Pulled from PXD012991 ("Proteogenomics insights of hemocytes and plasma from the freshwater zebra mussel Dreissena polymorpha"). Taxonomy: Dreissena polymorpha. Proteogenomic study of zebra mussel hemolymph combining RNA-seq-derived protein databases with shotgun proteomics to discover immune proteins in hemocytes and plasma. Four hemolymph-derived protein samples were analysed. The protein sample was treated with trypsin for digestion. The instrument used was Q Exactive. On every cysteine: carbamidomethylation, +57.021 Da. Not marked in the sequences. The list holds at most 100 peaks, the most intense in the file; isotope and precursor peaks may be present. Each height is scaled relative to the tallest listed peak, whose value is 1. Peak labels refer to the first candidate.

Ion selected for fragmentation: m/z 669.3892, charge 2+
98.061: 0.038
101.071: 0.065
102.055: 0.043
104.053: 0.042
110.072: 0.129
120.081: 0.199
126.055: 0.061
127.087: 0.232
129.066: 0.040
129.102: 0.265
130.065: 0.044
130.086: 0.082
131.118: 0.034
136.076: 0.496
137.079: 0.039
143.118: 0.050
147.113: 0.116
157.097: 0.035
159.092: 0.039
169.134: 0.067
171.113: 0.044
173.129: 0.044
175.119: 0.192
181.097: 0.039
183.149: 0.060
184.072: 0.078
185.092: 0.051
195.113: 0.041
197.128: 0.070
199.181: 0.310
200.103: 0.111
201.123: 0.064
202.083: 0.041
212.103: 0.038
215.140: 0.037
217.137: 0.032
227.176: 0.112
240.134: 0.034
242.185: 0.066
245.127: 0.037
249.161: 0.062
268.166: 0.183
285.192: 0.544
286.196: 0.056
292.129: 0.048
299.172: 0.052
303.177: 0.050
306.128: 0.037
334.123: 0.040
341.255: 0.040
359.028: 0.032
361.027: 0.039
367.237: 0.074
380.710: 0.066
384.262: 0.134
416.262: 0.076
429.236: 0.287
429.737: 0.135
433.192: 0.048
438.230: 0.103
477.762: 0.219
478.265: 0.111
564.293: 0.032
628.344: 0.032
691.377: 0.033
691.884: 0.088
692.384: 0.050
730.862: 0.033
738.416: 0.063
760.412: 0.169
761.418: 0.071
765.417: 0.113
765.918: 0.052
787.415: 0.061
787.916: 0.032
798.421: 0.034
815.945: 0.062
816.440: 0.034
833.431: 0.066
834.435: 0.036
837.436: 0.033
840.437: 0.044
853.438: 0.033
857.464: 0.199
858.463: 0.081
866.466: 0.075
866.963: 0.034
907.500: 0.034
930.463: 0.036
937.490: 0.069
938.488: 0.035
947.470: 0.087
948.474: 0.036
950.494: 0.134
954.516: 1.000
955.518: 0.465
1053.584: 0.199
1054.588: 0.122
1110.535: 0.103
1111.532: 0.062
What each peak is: 954.516 is y8, 285.192 is b2, 955.518 is y8+i, 429.236 is y7²⁺, 477.762 is y8²⁺, 120.081 is imm(F), 1053.584 is y9, 857.464 is y7, 175.119 is y1, 268.166 is b2-NH3, 760.412 is y6, 429.737 is y7²⁺+i, 384.262 is b3, 1054.588 is y9+i, 478.265 is y8²⁺+i, 858.463 is y7+i, 367.237 is b3-NH3, 761.418 is y6+i, 197.128 is VP internal, 937.490 is y8-NH3, 169.134 is VP-CO internal, 380.710 is y6²⁺, 101.071 is imm(Q), 286.196 is b2+i, 840.437 is y7-NH3, 195.113 is PP internal, 938.488 is y8-NH3+i, 564.293 is y4
Suggested sequence: LK[Carbamyl]VPPPVNQFR
Certainty: leaning, 80%
Next best: [Carbamyl]-LKVPPPVNQFR (doubtful, 10%)
The doubt is over which residue is modified.
Protein: 60S ribosomal protein L7a (DPMN_156138, A0A9D4J7A4) | Location: 74-84 | Protein's organism: Dreissena polymorpha | Measured neutral mass: 1336.764 Da